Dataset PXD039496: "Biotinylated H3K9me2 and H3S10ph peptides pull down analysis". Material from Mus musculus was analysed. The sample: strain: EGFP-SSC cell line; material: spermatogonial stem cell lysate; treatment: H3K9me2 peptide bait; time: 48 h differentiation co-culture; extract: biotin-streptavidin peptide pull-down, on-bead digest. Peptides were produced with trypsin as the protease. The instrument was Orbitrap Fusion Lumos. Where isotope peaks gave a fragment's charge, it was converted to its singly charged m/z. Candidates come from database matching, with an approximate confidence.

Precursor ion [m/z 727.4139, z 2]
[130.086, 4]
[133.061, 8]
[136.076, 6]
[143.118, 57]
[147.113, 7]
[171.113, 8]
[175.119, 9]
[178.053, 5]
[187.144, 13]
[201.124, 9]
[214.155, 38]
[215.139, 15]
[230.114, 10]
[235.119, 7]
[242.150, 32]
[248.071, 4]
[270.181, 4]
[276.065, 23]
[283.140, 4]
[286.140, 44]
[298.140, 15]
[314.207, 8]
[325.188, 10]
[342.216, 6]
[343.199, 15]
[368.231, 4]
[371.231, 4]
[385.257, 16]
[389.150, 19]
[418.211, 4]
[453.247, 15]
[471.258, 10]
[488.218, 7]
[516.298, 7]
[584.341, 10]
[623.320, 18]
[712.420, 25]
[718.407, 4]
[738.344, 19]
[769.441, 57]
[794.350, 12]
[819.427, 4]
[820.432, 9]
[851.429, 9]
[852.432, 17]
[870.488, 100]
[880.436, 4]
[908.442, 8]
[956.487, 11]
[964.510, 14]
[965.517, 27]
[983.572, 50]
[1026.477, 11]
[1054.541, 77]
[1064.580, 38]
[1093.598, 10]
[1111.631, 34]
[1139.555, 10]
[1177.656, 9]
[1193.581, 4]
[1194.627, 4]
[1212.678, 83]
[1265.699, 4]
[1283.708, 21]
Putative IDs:
#1 [+57.0215]-LATQLTGPVMPIR (85%)
Theoretical neutral mass: 1452.8123 Da | Mass error: +0.7 ppm | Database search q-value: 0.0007 | Source protein: Large ribosomal subunit protein eL13 (Rpl13, P47963) | Observed mass: 1452.813 Da | Order not shown by the fragments: P8-V9, P11-I12
Peak labels:
mz,ion
143.118,a1
171.113,b1
175.119,y1
187.144,internal-LT-CO
214.155,a2
215.139,internal-LT
230.114,internal-TQ
242.150,b2
325.188,b3-H2O
343.199,b3
368.231,y3-NH3
385.257,y3
453.247,b4-H2O
471.258,b4
516.298,y4
584.341,b5
712.420,y6
718.407,precursor-H2O^2
769.441,y7
870.488,y8
983.572,y9
1111.631,y10
1212.678,y11
1265.699,y12-H2O
1283.708,y12